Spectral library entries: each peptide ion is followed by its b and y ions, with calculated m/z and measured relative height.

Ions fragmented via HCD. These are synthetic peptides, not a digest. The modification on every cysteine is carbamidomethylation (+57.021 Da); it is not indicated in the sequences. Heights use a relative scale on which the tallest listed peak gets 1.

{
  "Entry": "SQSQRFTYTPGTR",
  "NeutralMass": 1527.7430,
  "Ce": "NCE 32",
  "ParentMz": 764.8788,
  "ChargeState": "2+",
  "productMz": [175.119, 216.098, 303.130, 333.188, 430.241, 531.289, 549.788, 587.290, 613.817, 657.333, 694.352, 721.363, 734.358, 795.400, 835.406, 942.468, 998.469, 1099.517, 1253.591, 1354.639],
  "i": [0.77, 0.57, 0.11, 0.04, 0.94, 0.34, 0.10, 0.24, 0.09, 0.13, 0.33, 0.04, 0.45, 0.58, 0.11, 0.67, 0.21, 1.00, 0.12, 0.22],
  "ann": ["y1", "b2", "b3", "y3", "y4", "y5", "y9^2", "b5", "y10^2", "y11^2", "y6", "y12^2", "b6", "y7", "b7", "y8", "b8", "b9", "b11", "b12"]
}

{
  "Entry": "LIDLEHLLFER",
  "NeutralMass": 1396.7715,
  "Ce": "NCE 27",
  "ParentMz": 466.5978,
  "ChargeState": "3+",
  "productMz": [175.119, 227.175, 304.162, 342.202, 361.198, 407.732, 451.230, 472.253, 528.795, 564.314, 586.309, 642.851, 677.398, 721.388, 814.457, 834.472, 943.500, 1056.584, 1171.611],
  "i": [0.06, 0.08, 0.02, 0.02, 0.01, 0.19, 0.09, 0.07, 0.10, 0.17, 1.00, 0.31, 0.15, 0.05, 0.10, 0.01, 0.04, 0.01, 0.01],
  "ann": ["y1", "b2", "y2", "b3", "b6^2", "y6^2", "y3", "y7^2", "y8^2", "y4", "y9^2", "y10^2", "y5", "b6", "y6", "b7", "y7", "y8", "y9"]
}

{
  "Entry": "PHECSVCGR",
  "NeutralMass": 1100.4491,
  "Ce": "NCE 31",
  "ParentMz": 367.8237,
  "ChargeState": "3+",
  "productMz": [175.119, 232.140, 235.119, 364.162, 392.171, 491.239, 611.224],
  "i": [0.23, 0.09, 0.43, 0.11, 1.00, 0.18, 0.09],
  "ann": ["y1", "y2", "b2", "b3", "y3", "y4", "b5"]
}

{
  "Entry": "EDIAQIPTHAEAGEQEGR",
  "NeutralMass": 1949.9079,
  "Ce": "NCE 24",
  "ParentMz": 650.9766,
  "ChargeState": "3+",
  "productMz": [175.119, 232.140, 245.077, 358.161, 361.183, 373.675, 429.198, 489.242, 542.244, 557.257, 592.768, 603.293, 618.284, 638.812, 641.295, 667.323, 670.341, 675.306, 697.837, 746.343, 761.866, 767.393, 795.873, 797.384, 853.926, 875.385, 911.440, 946.422, 1083.481, 1184.529, 1281.582],
  "i": [0.01, 0.01, 0.14, 0.07, 0.01, 0.01, 0.03, 0.02, 0.06, 0.04, 0.02, 0.01, 0.01, 0.01, 1.00, 0.01, 0.03, 0.04, 0.44, 0.04, 0.20, 0.01, 0.01, 0.42, 0.10, 0.02, 0.02, 0.03, 0.01, 0.01, 0.03],
  "ann": ["y1", "y2", "b2", "b3", "y3", "y7^2", "b4", "y4", "y10^2", "b5", "y11^2", "b11^2", "y5", "b12^2", "y12^2", "b13^2", "b6", "y6", "y13^2", "y7", "y14^2", "b7", "b15^2", "y15^2", "y16^2", "y8", "y17^2", "y9", "y10", "y11", "y12"]
}

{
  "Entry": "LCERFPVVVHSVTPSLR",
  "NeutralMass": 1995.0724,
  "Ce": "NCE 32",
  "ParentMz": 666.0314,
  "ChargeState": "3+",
  "productMz": [175.119, 288.203, 402.197, 448.751, 451.731, 472.288, 498.285, 501.266, 573.336, 619.329, 662.845, 706.334, 759.436, 896.495, 902.455, 995.563, 1001.524, 1100.592],
  "i": [0.30, 0.02, 0.10, 0.42, 0.10, 0.15, 0.07, 0.09, 0.25, 0.12, 0.12, 0.10, 1.00, 0.45, 0.26, 0.11, 0.43, 0.57],
  "ann": ["y1", "y2", "b6^2", "y8^2", "b7^2", "y4", "y9^2", "b8^2", "y5", "b10^2", "b11^2", "b5", "y7", "y8", "b7", "y9", "b8", "b9"]
}